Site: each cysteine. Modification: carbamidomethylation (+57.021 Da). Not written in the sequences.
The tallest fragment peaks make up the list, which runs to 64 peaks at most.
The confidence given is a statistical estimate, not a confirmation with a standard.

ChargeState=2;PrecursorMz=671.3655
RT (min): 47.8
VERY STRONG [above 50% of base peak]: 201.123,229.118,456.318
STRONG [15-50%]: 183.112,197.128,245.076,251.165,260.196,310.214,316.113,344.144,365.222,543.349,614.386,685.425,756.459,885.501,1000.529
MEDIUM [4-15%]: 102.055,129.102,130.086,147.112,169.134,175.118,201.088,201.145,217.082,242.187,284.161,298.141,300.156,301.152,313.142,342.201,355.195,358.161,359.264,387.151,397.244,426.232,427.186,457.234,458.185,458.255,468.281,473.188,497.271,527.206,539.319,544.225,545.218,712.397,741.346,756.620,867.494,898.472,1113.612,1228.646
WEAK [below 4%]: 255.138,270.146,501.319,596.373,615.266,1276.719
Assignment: IDIDEAAASPVLK
Posterior probability: 99%
Mods: none; Elemental formula: C59H100N14O21; Calculated mass: 1340.7187 Da; Mass error: -1.7 ppm; Backbone bonds with an ion: 12 of 12; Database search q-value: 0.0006; Neutral mass: 1340.716 Da; Termini: one end was not made by the enzyme
Fragment matches:
* 229.118 = b2
* 456.318 = y4
* 201.123 = a2
* 756.459 = y8
* 1000.529 = y10
* 685.425 = y7
* 260.196 = y2
* 543.349 = y5
* 614.386 = y6
* 316.113 = int DEA
* 245.076 = int DE
* 885.501 = y9
* 344.144 = int DID
* 197.128 = int PV
* 310.214 = int PVL
* 1228.646 = y12
* 147.112 = y1
* 1113.612 = y11
* 284.161 = int SPV
* 358.161 = int IDE
* 129.102 = y1-H2O
* 473.188 = int DIDE
* 169.134 = int PV-CO
* 867.494 = y9-H2O
* 387.151 = int DEAA
* 130.086 = y1-NH3
* 217.082 = int DE-CO
* 397.244 = int SPVL
* 102.055 = Imm-E
* 201.088 = int EA
* 359.264 = y3
* 242.187 = y2-H2O
* 355.195 = int ASPV
* 301.152 = int AAAS
* 342.201 = b3
* 596.373 = y6-H2O

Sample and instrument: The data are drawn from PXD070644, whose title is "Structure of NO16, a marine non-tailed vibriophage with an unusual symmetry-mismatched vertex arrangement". Organisms in this study: Vibrio anguillarum and Elsinorevirus NO16. Recorded for this sample: strain: NO16; material: purified virions; extract: S-Trap trypsin digestion; genome: MH730557. Proteins were cut into peptides with trypsin. Acquisition: HCD on Orbitrap Exploris 240.